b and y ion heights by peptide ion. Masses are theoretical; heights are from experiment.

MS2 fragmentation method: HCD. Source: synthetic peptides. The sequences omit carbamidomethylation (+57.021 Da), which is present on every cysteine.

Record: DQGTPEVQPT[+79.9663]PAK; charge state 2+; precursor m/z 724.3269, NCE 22
147.113 | 1 "y1"
244.093 | 20 "b2"
301.114 | 7 "b3"
402.162 | 46 "b4"
523.750 | 9 "y9++"
574.273 | 3 "y10++"
593.269 | 10 "y5"
602.784 | 4 "y11++"
666.813 | 3 "y12++"
721.328 | 6 "y6"
727.326 | 4 "b7"
820.396 | 3 "y7"
855.384 | 5 "b8"
949.439 | 1 "y8"
1046.492 | 100 "y9"
1147.539 | 4 "y10"
1204.561 | 16 "y11"

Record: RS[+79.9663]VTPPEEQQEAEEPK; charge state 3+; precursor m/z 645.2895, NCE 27
147.113 | 7 "y1"
244.166 | 69 "y2"
311.141 | 19 "b5++"
359.668 | 10 "b6++"
373.208 | 23 "y3"
415.698 | 6 "y7++"
424.189 | 17 "b7++"
479.727 | 17 "y8++"
488.710 | 24 "b8++"
502.251 | 27 "y4"
524.223 | 93 "b4"
544.249 | 6 "y9++"
552.740 | 6 "b9++"
573.288 | 68 "y5"
616.769 | 23 "b10++"
621.276 | 12 "b5"
657.296 | 7 "y11++"
681.290 | 11 "b11++"
702.330 | 100 "y6"
705.823 | 79 "y12++"
716.809 | 7 "b12++"
781.330 | 5 "b13++"
830.389 | 93 "y7"
847.371 | 85 "b7"
958.448 | 46 "y8"
976.414 | 51 "b8"
1087.490 | 29 "y9"
1104.472 | 21 "b9"
1216.533 | 8 "y10"
1313.586 | 8 "y11"

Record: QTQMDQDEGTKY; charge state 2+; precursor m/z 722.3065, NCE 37
182.081 | 13 "y1"
230.114 | 44 "b2"
310.176 | 100 "y2"
358.172 | 13 "b3"
411.224 | 15 "y3"
468.245 | 48 "y4"
489.213 | 1 "b4"
597.288 | 32 "y5"
604.240 | 3 "b5"
631.770 | 4 "b11++"
712.315 | 23 "y6"
840.373 | 15 "y7"
955.400 | 30 "y8"
1086.441 | 21 "y9"
1214.499 | 4 "y10"
1315.547 | 3 "y11"

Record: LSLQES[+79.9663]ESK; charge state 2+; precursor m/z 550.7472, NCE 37
147.113 | 100 "y1"
201.123 | 46 "b2"
234.145 | 26 "y2"
363.187 | 5 "y3"
530.186 | 4 "y4"
900.371 | 8 "y7"
987.403 | 9 "y8"

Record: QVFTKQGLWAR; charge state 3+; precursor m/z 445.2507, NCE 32
175.119 | 35 "y1"
216.621 | 3 "y3++"
228.134 | 5 "b2"
246.156 | 34 "y2"
273.163 | 2 "y4++"
365.703 | 1 "y6++"
429.751 | 31 "y7++"
432.235 | 97 "y3"
480.275 | 23 "y8++"
544.798 | 4 "b9++"
545.319 | 24 "y4"
553.809 | 22 "y9++"
602.341 | 100 "y5"
603.343 | 30 "y10++"
604.345 | 8 "b5"
730.399 | 71 "y6"
732.404 | 3 "b6"
858.494 | 17 "y7"
959.542 | 6 "y8"